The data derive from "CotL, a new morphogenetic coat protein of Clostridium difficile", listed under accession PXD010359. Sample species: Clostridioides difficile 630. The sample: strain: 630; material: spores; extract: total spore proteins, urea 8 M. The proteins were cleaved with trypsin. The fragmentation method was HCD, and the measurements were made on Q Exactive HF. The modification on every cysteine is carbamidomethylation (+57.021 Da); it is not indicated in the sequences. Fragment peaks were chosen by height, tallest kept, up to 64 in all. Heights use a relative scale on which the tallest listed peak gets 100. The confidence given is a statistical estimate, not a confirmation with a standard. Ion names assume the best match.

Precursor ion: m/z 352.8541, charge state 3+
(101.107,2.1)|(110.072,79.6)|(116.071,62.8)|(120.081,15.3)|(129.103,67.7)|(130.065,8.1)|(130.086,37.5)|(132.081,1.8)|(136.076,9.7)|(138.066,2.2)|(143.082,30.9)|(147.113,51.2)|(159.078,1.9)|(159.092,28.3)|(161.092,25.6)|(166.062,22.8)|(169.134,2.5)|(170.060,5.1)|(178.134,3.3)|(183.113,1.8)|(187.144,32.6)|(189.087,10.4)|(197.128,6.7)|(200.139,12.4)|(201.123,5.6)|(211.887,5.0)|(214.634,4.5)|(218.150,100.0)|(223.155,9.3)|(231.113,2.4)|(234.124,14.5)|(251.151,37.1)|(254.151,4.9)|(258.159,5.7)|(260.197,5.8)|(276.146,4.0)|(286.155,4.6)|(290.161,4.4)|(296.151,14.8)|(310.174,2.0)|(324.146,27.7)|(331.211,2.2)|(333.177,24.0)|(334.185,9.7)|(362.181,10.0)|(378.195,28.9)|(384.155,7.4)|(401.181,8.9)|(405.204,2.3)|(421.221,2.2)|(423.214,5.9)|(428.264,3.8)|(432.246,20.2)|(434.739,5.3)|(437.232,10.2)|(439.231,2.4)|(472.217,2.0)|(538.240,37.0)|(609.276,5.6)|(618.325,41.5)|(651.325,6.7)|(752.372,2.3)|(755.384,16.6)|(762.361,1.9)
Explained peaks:
101.107: K immonium
110.072: H immonium
129.103: y1-H2O
130.086: y1-NH3
147.113: y1
159.092: W immonium
161.092: a2
189.087: b2
200.139: y2-H2O
201.123: y2-NH3
218.150: y2
223.155: int IH-CO
251.151: int IH
258.159: int WV-CO
286.155: int WV
290.161: y7 3+
296.151: int HW-CO
324.146: int HW
333.177: y3
378.195: y6 2+
401.181: int WVD
421.221: b4-H2O
423.214: int HWV
432.246: y4
434.739: y7 2+
437.232: int IHW
439.231: b4
472.217: int WVDA
538.240: int HWVD
618.325: y5
755.384: y6
Top hit: STIHWVDAK (very strong)
Mods: none
Elemental formula: C48H73N13O14
Calculated mass: 1055.5400 Da
Precursor error: +0.5 ppm
Intensity explained: 71%
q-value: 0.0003
Measured neutral mass: 1055.540 Da